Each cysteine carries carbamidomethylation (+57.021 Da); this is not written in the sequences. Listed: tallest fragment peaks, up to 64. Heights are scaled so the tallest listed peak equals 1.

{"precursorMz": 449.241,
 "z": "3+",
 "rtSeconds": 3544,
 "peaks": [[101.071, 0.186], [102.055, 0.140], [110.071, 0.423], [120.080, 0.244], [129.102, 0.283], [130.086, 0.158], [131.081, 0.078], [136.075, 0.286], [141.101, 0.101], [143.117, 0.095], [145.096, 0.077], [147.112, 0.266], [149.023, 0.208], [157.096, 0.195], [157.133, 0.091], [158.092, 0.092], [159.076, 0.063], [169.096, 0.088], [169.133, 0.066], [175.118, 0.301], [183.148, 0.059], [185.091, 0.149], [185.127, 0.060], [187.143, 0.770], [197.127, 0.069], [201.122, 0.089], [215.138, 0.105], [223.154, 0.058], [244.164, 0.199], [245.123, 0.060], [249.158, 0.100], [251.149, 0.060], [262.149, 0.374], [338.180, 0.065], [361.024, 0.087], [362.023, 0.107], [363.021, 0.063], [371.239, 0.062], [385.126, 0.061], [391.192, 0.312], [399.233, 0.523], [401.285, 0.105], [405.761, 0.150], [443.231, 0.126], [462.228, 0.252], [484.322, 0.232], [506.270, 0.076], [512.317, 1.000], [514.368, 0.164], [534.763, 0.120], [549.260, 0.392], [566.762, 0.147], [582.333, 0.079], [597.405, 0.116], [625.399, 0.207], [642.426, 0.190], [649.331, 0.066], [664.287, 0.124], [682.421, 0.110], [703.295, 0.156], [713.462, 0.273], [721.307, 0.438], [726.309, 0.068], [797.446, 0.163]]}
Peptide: RLELLGDSAESR
Match probability: 0.99
PTMs: none; Formula: C55H96N18O21; Explained intensity: 46%; Backbone bonds with an ion: 9 of 11; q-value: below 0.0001; Protein: Eukaryotic translation elongation factor 1 epsilon 1 (EEF1E1, A0A671VQ13); Taxon: Sparus aurata
Matched peaks:
- immonium E, 102.06
- int SA-CO, 131.08
- y1-NH3, 158.09
- int SA, 159.08
- y1, 175.12
- y2-NH3, 245.12
- y2, 262.15
- a3, 371.24
- y3, 391.19
- b3, 399.23
- precursor-H2O³⁺, 443.23
- y4, 462.23
- a4, 484.32
- b4, 512.32
- y5, 549.26
- a5, 597.41
- b5, 625.40
- y6, 664.29
- b6, 682.42
- y7-H2O, 703.30
- y7, 721.31
- b7, 797.45

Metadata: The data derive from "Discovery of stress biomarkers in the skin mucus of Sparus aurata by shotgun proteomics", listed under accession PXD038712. The sample comes from Sparus aurata. Sample conditions: material: skin mucus; treatment: hypoxia. Digestion of the proteins employed trypsin. MS used: Q Exactive.